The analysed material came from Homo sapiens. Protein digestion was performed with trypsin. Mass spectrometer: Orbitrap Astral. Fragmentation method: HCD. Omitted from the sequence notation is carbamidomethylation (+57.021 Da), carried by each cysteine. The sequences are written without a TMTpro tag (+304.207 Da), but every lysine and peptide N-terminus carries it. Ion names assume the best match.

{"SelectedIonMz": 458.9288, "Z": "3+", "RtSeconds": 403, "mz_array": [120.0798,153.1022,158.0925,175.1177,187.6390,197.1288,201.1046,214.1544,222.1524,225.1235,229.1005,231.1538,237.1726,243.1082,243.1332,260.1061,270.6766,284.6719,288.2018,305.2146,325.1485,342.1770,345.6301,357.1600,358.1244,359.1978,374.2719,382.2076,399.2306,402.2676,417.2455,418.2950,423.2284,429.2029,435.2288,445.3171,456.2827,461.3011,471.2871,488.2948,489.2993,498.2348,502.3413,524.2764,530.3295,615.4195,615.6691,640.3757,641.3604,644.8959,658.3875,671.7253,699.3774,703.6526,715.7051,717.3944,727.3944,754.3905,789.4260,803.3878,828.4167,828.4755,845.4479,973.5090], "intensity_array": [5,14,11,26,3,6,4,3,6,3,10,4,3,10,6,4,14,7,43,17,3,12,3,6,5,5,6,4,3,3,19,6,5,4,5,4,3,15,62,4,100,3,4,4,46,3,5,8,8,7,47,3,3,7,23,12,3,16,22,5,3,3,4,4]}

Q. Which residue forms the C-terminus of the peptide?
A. Arginine, symbol R.

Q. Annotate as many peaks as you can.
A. 489.2993 b2, 471.2871 b2-H2O, 658.3875 y5, 530.3295 y4, 288.2018 y2, 175.1177 y1, 789.4260 y6, 417.2455 y3, 305.2146 whole tag, 461.3011 a2, 717.3944 b4, 158.0925 y1-NH3, 229.1005 internal-PM, 641.3604 y5-NH3, 640.3757 y5-H2O, 243.1332 internal-LE, 357.1600 internal-PMQ, 374.2719 a1, 435.2288 y7-NH3²⁺, 260.1061 internal-MQ, 201.1046 internal-PM-CO, 973.5090 y8, 845.4479 b5, 399.2306 y3-H2O, 225.1235 internal-LE-H2O, 402.2676 b1, 828.4167 b5-NH3, 699.3774 b4-H2O

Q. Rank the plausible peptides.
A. PSPMQLELR
Confidence: 99%
Not ruled out: none

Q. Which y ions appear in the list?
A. y1, y2, y3, y4, y5, y6 and y8.

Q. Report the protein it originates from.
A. Pyridoxal kinase (PDXK, O00764), residues 284 to 292.

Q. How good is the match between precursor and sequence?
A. Compared with the calculated m/z (458.9293), the error amounts to -1.2 ppm.